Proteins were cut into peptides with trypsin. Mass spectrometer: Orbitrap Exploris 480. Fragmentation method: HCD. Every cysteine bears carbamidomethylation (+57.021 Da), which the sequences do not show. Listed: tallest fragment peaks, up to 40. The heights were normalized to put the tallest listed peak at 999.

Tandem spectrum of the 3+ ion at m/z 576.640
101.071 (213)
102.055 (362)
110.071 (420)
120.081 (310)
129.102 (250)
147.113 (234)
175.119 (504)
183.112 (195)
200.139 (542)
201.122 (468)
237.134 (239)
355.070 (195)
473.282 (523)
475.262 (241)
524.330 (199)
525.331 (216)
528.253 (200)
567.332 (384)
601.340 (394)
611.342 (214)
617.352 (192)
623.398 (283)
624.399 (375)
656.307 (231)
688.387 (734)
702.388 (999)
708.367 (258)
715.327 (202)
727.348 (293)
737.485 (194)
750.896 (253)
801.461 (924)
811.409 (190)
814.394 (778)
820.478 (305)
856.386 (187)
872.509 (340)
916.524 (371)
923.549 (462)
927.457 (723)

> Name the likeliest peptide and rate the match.
- QRNEQAEAIAEELVK 90%

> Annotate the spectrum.
y6 (688.39), imm E (102.06), y8 (872.51), b6 (727.35), y1-H2O (129.10), y1 (147.11), b5 (656.31), a1 (101.07), b4 (528.25), y5 (617.35), b7 (856.39)

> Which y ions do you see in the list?
y1, y5, y6 and y8.